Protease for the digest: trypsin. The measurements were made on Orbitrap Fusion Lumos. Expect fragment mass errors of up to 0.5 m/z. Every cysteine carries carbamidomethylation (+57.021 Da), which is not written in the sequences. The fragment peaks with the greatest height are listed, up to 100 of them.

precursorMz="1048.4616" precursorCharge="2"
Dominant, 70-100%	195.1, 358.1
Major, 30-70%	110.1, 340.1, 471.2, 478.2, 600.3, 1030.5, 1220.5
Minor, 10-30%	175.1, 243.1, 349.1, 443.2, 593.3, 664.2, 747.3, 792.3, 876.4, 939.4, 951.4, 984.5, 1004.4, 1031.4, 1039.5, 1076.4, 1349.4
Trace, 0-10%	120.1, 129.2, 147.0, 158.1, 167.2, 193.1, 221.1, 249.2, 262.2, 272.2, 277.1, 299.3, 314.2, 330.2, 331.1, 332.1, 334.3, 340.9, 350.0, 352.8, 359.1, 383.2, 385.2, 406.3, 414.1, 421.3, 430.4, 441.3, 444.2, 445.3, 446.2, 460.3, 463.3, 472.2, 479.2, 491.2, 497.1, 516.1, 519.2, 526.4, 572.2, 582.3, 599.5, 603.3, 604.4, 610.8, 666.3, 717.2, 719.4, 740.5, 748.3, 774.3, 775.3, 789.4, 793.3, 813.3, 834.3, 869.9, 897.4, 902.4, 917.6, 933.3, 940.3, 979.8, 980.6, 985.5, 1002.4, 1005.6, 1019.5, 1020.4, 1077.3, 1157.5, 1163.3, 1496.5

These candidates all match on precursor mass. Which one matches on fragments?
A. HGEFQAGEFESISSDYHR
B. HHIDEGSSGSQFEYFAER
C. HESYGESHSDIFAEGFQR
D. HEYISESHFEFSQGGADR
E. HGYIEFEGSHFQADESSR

Choice E, HGYIEFEGSHFQADESSR. Matches (b and y ions) = 7 for A, 4 for B, 3 for C, 6 for D and 30 for E.

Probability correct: 99%
Fragment ions: b3 at 358.1; b2 at 195.1; y4 at 478.2; b3-H2O at 340.1; b4 at 471.2; b5 at 600.3; y11 at 1220.5; y6 at 664.2; a4 at 443.2; prec-H2O++ at 1039.5; y8 at 939.4; y3 at 349.1; y1 at 175.1; y7 at 792.3; b7 at 876.4; y5 at 593.3; y9 at 1076.4; y16++ at 951.4; b6 at 747.3; y12 at 1349.4; a2 at 167.2; y11++ at 610.8; y14++ at 813.3; y3-NH3 at 332.1; y17++ at 979.8; a6 at 719.4; y2 at 262.2; b8 at 933.3; b9 at 1020.4; y4 M+1 at 479.2; y4-H2O at 460.3; b6 M+1 at 748.3; y7-NH3 at 775.3; y9 M+1 at 1077.3; a5 at 572.2; b3 M+1 at 359.1; b10 at 1157.5; b9-H2O at 1002.4; y7 M+1 at 793.3; a3 at 330.2; y13 at 1496.5; b4 M+1 at 472.2; y8 M+1 at 940.3; y1-NH3 at 158.1; imm(F) at 120.1; y3 M+1 at 350.0; y7-H2O at 774.3; y15++ at 869.9